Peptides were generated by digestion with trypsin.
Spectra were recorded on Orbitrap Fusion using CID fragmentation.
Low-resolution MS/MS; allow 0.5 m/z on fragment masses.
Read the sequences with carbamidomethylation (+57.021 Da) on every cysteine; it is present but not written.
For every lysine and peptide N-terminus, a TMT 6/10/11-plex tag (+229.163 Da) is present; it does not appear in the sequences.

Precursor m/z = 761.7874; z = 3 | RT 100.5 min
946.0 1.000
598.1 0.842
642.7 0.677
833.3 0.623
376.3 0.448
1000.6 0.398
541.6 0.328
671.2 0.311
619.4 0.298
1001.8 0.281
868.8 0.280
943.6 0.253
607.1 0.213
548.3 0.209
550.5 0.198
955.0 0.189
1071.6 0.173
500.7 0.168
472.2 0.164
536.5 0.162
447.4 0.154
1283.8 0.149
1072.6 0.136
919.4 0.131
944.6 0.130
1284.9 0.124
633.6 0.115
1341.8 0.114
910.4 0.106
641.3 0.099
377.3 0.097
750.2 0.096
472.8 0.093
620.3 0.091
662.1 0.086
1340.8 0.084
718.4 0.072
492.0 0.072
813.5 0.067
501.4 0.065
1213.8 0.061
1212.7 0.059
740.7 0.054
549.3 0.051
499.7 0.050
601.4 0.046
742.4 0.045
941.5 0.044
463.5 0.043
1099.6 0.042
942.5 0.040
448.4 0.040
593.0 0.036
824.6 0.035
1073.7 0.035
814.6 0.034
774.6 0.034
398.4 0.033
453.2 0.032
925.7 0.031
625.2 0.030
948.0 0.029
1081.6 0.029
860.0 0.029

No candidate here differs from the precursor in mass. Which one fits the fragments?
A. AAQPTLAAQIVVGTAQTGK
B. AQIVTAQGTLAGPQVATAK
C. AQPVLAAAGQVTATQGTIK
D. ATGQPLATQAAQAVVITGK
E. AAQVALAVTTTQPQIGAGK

Answer: B
The counts of b and y ions that match are 5 for A, 20 for B, 3 for C, 3 for D and 2 for E.

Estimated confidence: near certain, 99%
Identified fragments:
| m/z | ion |
|---|---|
| 946.0 | b18-H2O++ |
| 598.1 | b10-H2O++ |
| 642.7 | b11++ |
| 833.3 | b15++ |
| 376.3 | y1+ |
| 1000.6 | y8+ |
| 541.6 | b9-H2O++ |
| 671.2 | b12++ |
| 619.4 | y4+ |
| 868.8 | b16++ |
| 943.6 | y7+ |
| 607.1 | b10++ |
| 548.3 | y3+ |
| 550.5 | b9++ |
| 955.0 | b18++ |
| 1071.6 | y9+ |
| 472.2 | y7++ |
| 536.5 | y9++ |
| 447.4 | y2+ |
| 1283.8 | b11+ |
| 1072.6 | y9+ isotope |
| 944.6 | y7+ isotope |
| 1284.9 | b11+ isotope |
| 633.6 | b11-H2O++ |
| 641.3 | b4+ |
| 377.3 | y1+ isotope |
| 620.3 | y4+ isotope |
| 662.1 | b12-H2O++ |
| 1340.8 | b12+ |
| 718.4 | y5+ |
| 813.5 | b6+ |
| 1212.7 | b10+ |
| 549.3 | y3+ isotope |
| 601.4 | y4-H2O+ |
| 742.4 | b5+ |
| 941.5 | b7+ |
| 1099.6 | b9+ |
| 448.4 | y2+ isotope |
| 593.0 | y10++ |
| 814.6 | b6+ isotope |
| 1081.6 | b9-H2O+ |